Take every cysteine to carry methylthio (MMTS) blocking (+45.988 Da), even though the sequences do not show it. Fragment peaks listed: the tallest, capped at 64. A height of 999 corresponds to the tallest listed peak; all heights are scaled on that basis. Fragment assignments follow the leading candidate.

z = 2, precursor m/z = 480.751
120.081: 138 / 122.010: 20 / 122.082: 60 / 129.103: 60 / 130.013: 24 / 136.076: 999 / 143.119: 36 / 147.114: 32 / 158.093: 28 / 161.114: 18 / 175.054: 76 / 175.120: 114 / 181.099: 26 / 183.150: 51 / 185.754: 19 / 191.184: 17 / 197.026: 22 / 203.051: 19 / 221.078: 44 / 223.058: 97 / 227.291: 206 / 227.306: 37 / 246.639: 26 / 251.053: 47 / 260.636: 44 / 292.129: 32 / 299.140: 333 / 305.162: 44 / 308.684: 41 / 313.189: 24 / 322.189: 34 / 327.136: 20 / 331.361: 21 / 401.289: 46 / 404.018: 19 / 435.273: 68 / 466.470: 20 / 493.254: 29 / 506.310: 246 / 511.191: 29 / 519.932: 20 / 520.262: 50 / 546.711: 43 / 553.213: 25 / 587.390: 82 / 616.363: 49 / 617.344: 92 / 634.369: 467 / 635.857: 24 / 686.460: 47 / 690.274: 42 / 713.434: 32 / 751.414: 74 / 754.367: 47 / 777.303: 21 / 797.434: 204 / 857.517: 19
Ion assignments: imm. F 120.081 | imm. Y 136.076 | y1-NH3 158.093 | y1 175.120 | YQ internal 292.129 | a2 299.140 | y2-NH3 305.162 | QAL internal 313.189 | y2 322.189 | b2 327.136 | y3 435.273 | y4 506.310 | y5-NH3 617.344 | y5 634.369 | y6 797.434
Candidates, best first:
1. YYQALFR, very high
Mods: none
Monoisotopic mass: 959.4865 Da
Share of listed intensity explained: 62%
Cleavages seen: 6 of 6
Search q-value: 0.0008
Residues the ladder does not order: none

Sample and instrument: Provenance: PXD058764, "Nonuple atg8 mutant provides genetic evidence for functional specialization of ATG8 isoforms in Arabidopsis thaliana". The biological material was derived from Arabidopsis thaliana. Experimental condition: strain: Col-0; material: seedlings, 7-day-old; extract: streptavidin pull-down of biotinylated proteins, on-bead trypsin digest. Protease used: trypsin. The spectra come from Orbitrap Exploris 480, and fragmentation was by HCD.